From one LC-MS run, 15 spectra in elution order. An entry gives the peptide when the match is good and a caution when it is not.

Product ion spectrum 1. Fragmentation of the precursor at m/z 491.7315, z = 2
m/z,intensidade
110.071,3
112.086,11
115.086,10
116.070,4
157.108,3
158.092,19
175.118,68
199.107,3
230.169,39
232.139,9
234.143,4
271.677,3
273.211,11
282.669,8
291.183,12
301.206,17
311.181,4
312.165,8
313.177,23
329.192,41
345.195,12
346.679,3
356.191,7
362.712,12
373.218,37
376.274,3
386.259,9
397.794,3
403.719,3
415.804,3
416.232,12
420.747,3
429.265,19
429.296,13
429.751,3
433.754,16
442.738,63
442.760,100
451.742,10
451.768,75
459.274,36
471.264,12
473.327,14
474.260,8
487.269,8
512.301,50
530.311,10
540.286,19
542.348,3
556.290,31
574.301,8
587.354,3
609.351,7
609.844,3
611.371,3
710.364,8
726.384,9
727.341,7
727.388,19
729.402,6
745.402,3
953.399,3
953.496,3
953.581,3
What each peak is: imm(R-NH3) (112.086); y1-H2O (157.108); y1-NH3 (158.092); y1 (175.118); cleaved tag (230.169); y2 (232.139); y3-H2O (311.181); y3-NH3 (312.165); y3 (329.192); b1 (345.195); b2 (416.232); precursor-H3PO4^2 (442.738); a3 (459.274); b3 (487.269); y6-H3PO4 (540.286); b4-H3PO4 (556.290); b6-H3PO4 (710.364)
Matches: {"[TMT6plex]-DAAS[Phospho]PGR": "80%"}

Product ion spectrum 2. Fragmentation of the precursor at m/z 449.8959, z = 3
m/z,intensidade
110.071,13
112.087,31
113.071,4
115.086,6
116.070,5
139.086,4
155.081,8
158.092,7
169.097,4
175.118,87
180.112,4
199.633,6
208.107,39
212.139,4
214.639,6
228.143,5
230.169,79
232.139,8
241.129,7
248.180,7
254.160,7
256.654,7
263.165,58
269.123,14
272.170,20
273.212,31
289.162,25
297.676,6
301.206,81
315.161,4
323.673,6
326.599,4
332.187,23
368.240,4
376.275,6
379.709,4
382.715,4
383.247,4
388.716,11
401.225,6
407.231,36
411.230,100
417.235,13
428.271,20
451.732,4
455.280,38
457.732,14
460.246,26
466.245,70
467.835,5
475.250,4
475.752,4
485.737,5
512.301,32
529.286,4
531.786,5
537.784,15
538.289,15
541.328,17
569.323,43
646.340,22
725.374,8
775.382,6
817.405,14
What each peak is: imm(R-NH3) (112.087); y1-NH3 (158.092); y1 (175.118); y3^2 (214.639); cleaved tag (230.169); y4^2 (263.165); internal PGGG (269.123); a1 (273.212); y5-H3PO4^2 (297.676); b1 (301.206); precursor-H3PO4^3 (417.235); y3 (428.271); b3 (455.280); y10-H3PO4^2 (475.250); y10-H3PO4^2 iso1 (475.752); b4 (512.301); b10-H3PO4^2 (538.289); a5 (541.328); b5 (569.323); b7-H3PO4 (725.374)
Matches: {"[TMT6plex]-APGGGSS[Phospho]PPRR": "98%"}
Modified residues: a TMT 6/10/11-plex tag on the N-terminus and phosphorylation on S7
Calculated mass: 1346.6659 Da

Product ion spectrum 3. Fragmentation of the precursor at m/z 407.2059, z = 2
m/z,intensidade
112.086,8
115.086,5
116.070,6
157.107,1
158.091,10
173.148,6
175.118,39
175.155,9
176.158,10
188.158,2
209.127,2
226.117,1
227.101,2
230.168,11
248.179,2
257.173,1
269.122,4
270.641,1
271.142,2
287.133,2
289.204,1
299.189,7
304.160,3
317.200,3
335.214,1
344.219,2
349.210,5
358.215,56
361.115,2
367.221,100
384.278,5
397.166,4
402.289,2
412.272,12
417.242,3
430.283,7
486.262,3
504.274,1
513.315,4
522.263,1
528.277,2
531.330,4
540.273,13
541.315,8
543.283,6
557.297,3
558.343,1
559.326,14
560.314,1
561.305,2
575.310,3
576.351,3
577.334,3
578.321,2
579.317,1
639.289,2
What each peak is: -
Matches: unknown

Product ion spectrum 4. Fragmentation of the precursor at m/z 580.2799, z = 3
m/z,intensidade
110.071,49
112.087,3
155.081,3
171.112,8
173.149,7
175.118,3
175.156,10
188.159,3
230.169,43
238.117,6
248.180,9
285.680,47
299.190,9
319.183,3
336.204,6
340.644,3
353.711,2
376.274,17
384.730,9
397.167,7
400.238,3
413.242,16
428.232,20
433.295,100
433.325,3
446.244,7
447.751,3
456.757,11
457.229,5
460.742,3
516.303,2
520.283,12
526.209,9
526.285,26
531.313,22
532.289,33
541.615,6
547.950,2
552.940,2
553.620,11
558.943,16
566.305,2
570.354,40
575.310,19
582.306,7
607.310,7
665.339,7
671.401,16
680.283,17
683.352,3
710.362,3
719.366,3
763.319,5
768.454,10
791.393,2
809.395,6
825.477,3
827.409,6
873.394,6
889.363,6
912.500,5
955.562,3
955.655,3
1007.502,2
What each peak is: imm(H) (110.071); internal PG (155.081); cleaved tag (230.169); y3^2 (285.680); y4^2 (336.204); y1 (376.274); y5^2 (384.730); b1 (397.167); y6^2 (413.242); b2-H3PO4 (428.232); y2 (433.295); y7-H2O^2 (447.751); y7^2 (456.757); b2 (526.209); precursor-CH4SO^3 (558.943); y3 (570.354); y10-CH4SO^2 (575.310); b4-H3PO4 (582.306); y10^2 (607.310); y4 (671.401); b4 (680.283); b5-CH4SO (763.319); y5 (768.454); y6 (825.477); b7-H3PO4 (873.394); y7 (912.500)
Matches: {"[TMT6plex]-S[Phospho]EPGM[Oxidation]SGPTHGK[TMT6plex]": "99%"}
Modified residues: a TMT 6/10/11-plex tag on the N-terminus, phosphorylation on S1, oxidation on M5 and a TMT 6/10/11-plex tag on K12
Calculated mass: 1737.8163 Da

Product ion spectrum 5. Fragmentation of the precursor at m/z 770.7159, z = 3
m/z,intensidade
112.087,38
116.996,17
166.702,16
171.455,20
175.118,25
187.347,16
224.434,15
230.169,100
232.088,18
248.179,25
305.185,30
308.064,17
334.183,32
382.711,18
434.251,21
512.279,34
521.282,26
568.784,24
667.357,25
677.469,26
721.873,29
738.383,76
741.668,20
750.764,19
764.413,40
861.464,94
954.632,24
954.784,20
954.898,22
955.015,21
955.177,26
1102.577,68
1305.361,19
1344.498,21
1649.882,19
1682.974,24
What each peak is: imm(R-NH3) (112.087); y1 (175.118); cleaved tag (230.169); b4-H3PO4^2 (305.185); y6^2 (334.183); y7^2 (382.711); b8-H3PO4^2 (512.279); y6 (667.357); y7 (764.413); y8 (861.464); y11 (1102.577)
Matches: {"[TMT6plex]-RPGS[Phospho]ASQQSPGSPPHGLNAR": "65%", "[TMT6plex]-RPGSASQQS[Phospho]PGSPPHGLNAR": "15%"}
The site of the modification is ambiguous.

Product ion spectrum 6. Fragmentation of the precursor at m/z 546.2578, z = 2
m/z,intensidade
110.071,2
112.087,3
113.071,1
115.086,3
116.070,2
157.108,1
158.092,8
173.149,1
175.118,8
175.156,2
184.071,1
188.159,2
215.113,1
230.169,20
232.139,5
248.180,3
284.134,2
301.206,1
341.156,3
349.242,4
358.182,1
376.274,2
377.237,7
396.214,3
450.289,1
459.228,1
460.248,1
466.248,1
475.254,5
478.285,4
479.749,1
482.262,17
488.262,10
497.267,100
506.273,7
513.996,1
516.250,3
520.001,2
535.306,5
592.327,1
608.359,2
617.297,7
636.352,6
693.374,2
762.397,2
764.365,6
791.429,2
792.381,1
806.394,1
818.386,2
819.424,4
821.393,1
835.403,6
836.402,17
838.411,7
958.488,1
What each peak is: imm(R-NH3) (112.087); y1-H2O (157.108); y1-NH3 (158.092); y1 (175.118); y2-NH3 (215.113); cleaved tag (230.169); y2 (232.139); a1 (349.242); y4-H3PO4 (358.182); b1 (377.237); a2 (450.289); y5-H3PO4 (459.228); b2 (478.285); precursor-H3PO4^2 (497.267); y6-H3PO4 (516.250); b3 (535.306); a4 (608.359); y7-H3PO4 (617.297); b4 (636.352); b5 (693.374); b6-H3PO4 (762.397); b7-H3PO4 (819.424)
Matches: {"[TMT6plex]-FTGTGS[Phospho]GR": "98%"}
Modified residues: a TMT 6/10/11-plex tag on the N-terminus and phosphorylation on S6
Calculated mass: 1090.5011 Da

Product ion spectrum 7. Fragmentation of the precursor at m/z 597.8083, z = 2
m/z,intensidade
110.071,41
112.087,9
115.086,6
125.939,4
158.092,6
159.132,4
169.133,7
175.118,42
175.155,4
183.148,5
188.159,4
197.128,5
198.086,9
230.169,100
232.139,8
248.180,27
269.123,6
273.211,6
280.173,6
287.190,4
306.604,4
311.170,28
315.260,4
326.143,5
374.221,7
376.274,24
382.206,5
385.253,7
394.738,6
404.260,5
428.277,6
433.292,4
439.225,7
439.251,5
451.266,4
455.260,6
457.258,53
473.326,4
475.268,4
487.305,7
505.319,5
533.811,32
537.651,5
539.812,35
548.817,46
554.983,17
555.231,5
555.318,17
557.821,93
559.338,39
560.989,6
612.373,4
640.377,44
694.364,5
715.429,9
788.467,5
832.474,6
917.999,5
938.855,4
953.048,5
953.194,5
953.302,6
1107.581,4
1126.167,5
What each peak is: imm(R-NH3) (112.087); y1-NH3 (158.092); y1 (175.118); cleaved tag (230.169); b1 (287.190); b2 (374.221); y3 (385.253); y4-NH3 (455.260); b3-H3PO4 (457.258); precursor-H3PO4^2 (548.817); b3 (555.231); y6 (640.377)
Matches: {"[TMT6plex]-GST[Phospho]PASPLR": "50%"}

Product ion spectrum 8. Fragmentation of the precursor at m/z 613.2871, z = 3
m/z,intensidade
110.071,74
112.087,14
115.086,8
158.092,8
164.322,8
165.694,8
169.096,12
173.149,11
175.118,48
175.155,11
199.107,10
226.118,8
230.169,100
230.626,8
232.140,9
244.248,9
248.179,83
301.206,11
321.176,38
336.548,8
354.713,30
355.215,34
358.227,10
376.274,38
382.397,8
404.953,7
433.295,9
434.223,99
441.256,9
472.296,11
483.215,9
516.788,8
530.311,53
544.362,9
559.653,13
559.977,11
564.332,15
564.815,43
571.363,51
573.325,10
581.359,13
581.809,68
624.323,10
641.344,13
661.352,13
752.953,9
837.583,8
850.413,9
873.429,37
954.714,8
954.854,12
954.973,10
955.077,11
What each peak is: imm(R-NH3) (112.087); y1-NH3 (158.092); y1 (175.118); cleaved tag (230.169); y2 (232.140); b1 (301.206); y6-H3PO4^2 (321.176); y8-H3PO4^2 (434.223); y8^2 (483.215); b4 (530.311); y6-H3PO4 (641.344); b5 (661.352); b7 (873.429)
Matches: {"[TMT6plex]-ATGAMPDPEPS[Phospho]RSGR": "55%", "[TMT6plex]-ATGAMPDPEPSRS[Phospho]GR": "35%"}
The site of the modification is ambiguous.

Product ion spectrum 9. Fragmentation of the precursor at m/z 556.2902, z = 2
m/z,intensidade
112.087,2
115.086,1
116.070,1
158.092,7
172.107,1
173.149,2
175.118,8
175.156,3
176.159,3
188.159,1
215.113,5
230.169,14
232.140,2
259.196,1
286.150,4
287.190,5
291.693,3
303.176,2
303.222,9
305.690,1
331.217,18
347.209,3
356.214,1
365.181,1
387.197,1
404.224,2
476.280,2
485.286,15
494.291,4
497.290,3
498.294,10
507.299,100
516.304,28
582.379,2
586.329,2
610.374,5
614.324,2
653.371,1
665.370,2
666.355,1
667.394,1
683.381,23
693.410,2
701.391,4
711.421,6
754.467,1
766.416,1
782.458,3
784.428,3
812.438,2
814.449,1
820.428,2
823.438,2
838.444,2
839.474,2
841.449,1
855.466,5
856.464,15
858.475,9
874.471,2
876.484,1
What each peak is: imm(R-NH3) (112.087); y1-NH3 (158.092); y1 (175.118); y2-NH3 (215.113); cleaved tag (230.169); y2 (232.140); y3-NH3 (286.150); y3 (303.176); a1 (303.222); b1 (331.217); y4-NH3 (387.197); y4 (404.224); b3-H3PO4 (497.290); precursor-H3PO4^2 (507.299); y6-H3PO4 (586.329); b4-H3PO4 (610.374); y7-H3PO4 (683.381); b5-H3PO4 (711.421); b6-H3PO4 (782.458); b7-H3PO4 (839.474)
Matches: {"[TMT6plex]-TPS[Phospho]LTAGR": "75%"}

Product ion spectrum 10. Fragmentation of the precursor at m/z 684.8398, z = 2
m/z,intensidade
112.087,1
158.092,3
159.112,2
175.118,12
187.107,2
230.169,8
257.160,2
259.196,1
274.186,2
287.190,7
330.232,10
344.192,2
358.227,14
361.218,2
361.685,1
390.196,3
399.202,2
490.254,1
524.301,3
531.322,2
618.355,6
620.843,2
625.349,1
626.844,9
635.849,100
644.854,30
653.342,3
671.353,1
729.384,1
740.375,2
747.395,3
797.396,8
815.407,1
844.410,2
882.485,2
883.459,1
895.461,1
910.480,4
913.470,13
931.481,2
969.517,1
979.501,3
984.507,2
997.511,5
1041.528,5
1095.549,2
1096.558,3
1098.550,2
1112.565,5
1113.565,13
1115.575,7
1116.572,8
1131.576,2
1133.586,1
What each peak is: imm(R-NH3) (112.087); y1-NH3 (158.092); internal SV-CO (159.112); y1 (175.118); internal SV (187.107); cleaved tag (230.169); y2-NH3 (257.160); a1 (259.196); y2 (274.186); b1 (287.190); a2 (330.232); y3-NH3 (344.192); b2 (358.227); y3 (361.218); b4-H3PO4 (524.301); y5 (531.322); y6 (618.355); precursor-H3PO4^2 (635.849); b5-H3PO4 (653.342); y7-H2O (729.384); b6-H3PO4 (740.375); y7 (747.395); b7-H3PO4 (797.396); b8-H3PO4 (910.480); y9-H3PO4 (913.470); y10-H3PO4 (984.507); b9-H3PO4 (997.511)
Matches: {"[TMT6plex]-GAPS[Phospho]ESGLSVR": "98%"}
Modified residues: a TMT 6/10/11-plex tag on the N-terminus and phosphorylation on S4
Calculated mass: 1367.6649 Da

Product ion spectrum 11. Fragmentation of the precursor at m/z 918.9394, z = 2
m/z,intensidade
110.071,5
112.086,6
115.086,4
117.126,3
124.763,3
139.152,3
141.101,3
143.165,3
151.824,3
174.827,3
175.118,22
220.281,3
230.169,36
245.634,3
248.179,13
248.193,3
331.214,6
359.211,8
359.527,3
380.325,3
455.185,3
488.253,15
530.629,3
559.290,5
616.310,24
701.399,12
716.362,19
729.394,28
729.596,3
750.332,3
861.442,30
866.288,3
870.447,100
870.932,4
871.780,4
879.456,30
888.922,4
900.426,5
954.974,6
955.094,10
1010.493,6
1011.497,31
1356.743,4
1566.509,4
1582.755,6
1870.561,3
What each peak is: imm(R-NH3) (112.086); y1 (175.118); cleaved tag (230.169); a1 (331.214); b1 (359.211); b2 (488.253); b3 (559.290); b4 (616.310); a5 (701.399); y7 (716.362); b5 (729.394); y11-H3PO4 (1010.493)
Matches: {"[TMT6plex]-EEAGLPGAS[Phospho]PSATNAR": "90%"}
Modified residues: a TMT 6/10/11-plex tag on the N-terminus and phosphorylation on S9
Calculated mass: 1835.8618 Da

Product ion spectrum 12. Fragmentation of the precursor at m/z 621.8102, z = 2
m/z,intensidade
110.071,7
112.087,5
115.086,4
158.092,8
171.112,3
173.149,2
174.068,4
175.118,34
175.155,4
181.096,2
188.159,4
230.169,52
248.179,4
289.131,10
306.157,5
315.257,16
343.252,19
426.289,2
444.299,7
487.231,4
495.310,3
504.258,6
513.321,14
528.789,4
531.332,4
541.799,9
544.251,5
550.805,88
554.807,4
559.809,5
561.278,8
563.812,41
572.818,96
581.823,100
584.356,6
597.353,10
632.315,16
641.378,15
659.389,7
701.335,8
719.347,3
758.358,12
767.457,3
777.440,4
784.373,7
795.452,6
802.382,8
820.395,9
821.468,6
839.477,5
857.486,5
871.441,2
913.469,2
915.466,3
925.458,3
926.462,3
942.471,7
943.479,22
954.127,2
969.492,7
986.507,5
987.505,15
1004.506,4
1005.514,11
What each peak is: imm(R-NH3) (112.087); y1-NH3 (158.092); y1 (175.118); cleaved tag (230.169); y2-NH3 (289.131); y2 (306.157); a1 (315.257); b1 (343.252); b2-H2O (426.289); b2 (444.299); y4-NH3 (487.231); y4 (504.258); b3-H3PO4 (513.321); y5-NH3 (544.251); y5 (561.278); precursor-H3PO4^2 (572.818); b4-H3PO4 (584.356); y6 (632.315); b5-H3PO4 (641.378); y7-H3PO4 (701.335); y8-H3PO4 (802.382); b7-H3PO4 (839.477)
Matches: {"[TMT6plex]-ITS[Phospho]AGPTMR": "95%"}
Modified residues: a TMT 6/10/11-plex tag on the N-terminus and phosphorylation on S3
Calculated mass: 1241.6042 Da

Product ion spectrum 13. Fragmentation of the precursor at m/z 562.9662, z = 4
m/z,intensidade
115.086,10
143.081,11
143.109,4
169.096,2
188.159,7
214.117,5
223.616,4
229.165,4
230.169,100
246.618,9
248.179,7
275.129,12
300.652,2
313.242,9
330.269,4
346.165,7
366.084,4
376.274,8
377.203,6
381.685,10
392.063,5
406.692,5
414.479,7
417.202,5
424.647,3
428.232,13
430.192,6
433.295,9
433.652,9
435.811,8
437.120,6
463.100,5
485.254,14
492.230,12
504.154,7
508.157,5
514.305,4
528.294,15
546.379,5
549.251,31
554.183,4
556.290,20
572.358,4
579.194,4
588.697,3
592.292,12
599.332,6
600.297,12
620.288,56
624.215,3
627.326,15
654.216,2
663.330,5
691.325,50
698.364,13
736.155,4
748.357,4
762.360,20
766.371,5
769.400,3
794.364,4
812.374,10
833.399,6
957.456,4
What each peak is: -
Matches: no reliable match

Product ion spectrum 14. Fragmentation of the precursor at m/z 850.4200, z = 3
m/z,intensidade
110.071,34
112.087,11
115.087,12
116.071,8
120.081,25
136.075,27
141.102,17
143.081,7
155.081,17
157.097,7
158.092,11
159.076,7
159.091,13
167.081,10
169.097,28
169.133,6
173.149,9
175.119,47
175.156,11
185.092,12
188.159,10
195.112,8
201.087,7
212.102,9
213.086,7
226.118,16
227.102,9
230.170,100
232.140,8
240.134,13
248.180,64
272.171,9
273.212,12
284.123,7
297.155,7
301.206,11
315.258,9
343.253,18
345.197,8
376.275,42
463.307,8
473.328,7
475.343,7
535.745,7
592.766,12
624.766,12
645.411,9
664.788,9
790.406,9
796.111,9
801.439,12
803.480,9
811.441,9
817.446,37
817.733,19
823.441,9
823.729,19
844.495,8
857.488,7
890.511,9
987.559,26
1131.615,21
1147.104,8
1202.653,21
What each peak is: imm(R-NH3) (112.087); imm(F) (120.081); y1-NH3 (158.092); y1 (175.119); cleaved tag (230.170); b8^2 (624.766); y5 (645.411); y7 (803.480); y8 (890.511); y9 (987.559); y11 (1131.615); y12 (1202.653)
Matches: {"[TMT6plex]-RSFT[Phospho]AM[Oxidation]DNVAGSPSGTPLFIR": "55%", "[TMT6plex]-RS[Phospho]FTAM[Oxidation]DNVAGSPSGTPLFIR": "35%"}
The site of the modification is ambiguous.

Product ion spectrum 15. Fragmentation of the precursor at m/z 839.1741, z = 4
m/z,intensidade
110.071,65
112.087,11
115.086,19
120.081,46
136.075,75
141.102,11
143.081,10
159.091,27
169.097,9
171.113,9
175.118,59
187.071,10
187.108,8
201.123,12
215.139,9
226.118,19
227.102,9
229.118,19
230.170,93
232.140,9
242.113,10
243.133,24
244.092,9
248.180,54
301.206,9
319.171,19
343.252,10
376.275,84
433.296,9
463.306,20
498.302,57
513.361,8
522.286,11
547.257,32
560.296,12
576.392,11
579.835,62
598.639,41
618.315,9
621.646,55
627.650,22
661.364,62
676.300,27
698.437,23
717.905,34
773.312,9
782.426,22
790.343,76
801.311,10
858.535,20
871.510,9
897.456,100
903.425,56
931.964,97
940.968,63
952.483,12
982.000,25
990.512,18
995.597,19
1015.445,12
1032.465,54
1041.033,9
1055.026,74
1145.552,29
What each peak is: -
Matches: unknown

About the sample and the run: Sample species: Chlamydomonas reinhardtii. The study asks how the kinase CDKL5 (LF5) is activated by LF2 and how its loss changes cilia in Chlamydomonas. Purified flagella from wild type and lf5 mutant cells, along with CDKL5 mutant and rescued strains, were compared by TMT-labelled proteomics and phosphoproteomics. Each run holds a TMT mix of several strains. Sample details: method: TMT 6-plex, Q Exactive Plus. Proteins were subjected to digestion with trypsin. Spectra were acquired by HCD fragmentation.